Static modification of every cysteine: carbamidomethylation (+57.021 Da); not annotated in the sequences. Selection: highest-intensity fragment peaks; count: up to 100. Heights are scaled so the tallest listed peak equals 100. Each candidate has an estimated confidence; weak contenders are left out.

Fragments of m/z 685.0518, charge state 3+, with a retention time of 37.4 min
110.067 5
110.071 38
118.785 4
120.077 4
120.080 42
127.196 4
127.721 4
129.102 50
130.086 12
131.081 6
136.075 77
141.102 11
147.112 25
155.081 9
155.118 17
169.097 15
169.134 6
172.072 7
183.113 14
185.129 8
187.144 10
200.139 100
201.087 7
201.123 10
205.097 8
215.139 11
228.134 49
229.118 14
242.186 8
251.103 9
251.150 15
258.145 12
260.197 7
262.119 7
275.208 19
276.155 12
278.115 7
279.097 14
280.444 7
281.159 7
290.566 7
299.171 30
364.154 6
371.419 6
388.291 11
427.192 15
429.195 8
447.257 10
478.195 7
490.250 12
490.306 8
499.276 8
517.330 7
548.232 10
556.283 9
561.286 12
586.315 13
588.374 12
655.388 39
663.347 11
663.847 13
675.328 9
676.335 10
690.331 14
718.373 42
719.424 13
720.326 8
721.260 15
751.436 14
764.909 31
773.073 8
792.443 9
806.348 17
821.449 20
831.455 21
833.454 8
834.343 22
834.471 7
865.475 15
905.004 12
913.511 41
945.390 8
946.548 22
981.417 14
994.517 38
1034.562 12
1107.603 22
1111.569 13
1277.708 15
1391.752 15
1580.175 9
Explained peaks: 147.112 -> y1, 275.208 -> y2, 388.291 -> y3, 517.330 -> y4, 588.374 -> y5, 751.436 -> y6, 865.475 -> y7, 994.517 -> y8, 1107.603 -> y9, 1277.708 -> y11, 1391.752 -> y12, 764.909 -> y13^2, 821.449 -> y14^2, 913.511 -> y16^2, 228.134 -> b2, 299.171 -> b3, 833.454 -> b8, 946.548 -> b9, 129.102 -> y1-H2O, 130.086 -> y1-NH3, 905.004 -> y16-NH3^2, 281.159 -> b3-H2O, 200.139 -> a2, 172.072 -> internal NG, 185.129 -> internal LA, 201.087 -> internal AE, 242.186 -> internal IK, 251.150 -> internal IH, 278.115 -> internal NY, 478.195 -> internal ENYA, 110.071 -> immonium H, 136.075 -> immonium Y
Peptide candidates:
1. NLAIIHNGIIENYAEIKK: secure, 99%
Mass error: -1.6 ppm | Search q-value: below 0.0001 | Protein: Glutamine--fructose-6-phosphate aminotransferase [isomerizing] (glmS, A0A1P8JKJ2) | Location: 96-113 | Species: Prevotella intermedia | Neutral mass: 2052.134 Da
Likely also present: YDTM(+15.99)HGIFNGTIEADVEK [z=3] - 276.155 -> y2, 279.097 -> b2, 490.250 -> y4, 561.286 -> y5, 690.331 -> y6, 721.260 -> b6, 834.343 -> b7, 981.417 -> b8

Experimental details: Sample origin: Prevotella intermedia ATCC 25611 = DSM 20706. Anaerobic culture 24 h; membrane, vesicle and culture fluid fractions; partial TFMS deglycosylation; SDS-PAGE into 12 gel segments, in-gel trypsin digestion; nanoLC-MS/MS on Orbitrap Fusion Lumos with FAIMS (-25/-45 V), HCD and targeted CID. Sample conditions: strain: ATCC 25611; medium: brain-heart infusion and tryptic soy broth with hemin, vitamin K and cysteine; time: 24 h growth. Enzyme used for proteolysis: trypsin. Measurements were performed with Orbitrap Fusion Lumos as the instrument.